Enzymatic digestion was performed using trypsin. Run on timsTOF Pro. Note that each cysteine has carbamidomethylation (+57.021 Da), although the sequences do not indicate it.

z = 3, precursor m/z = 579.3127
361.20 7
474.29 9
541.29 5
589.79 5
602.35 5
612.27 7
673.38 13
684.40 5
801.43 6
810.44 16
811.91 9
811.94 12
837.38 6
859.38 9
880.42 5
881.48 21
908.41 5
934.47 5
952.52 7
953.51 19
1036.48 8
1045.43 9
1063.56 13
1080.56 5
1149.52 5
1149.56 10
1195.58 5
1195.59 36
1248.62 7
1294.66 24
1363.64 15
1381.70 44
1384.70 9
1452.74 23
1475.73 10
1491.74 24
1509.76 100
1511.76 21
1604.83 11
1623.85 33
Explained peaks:
y3	361.20
y4	474.29
y5	602.35
y6	673.38
y7	810.44
y8	881.48
y9	952.52
y10	1080.56
y11	1195.59
y12	1294.66
y13	1381.70
y14	1452.74
y15	1509.76
y16²⁺	811.94
b11	1063.56
y11-NH3²⁺	589.79
y15-H2O	1491.74
y16-H2O	1604.83
Peptide call: ILGASVDQAAHAQLVDK (0.99)
Mods: none
Formula: C75H126N22O25
Share of listed intensity explained: 64%
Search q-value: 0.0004
Precursor neutral mass: 1734.916 Da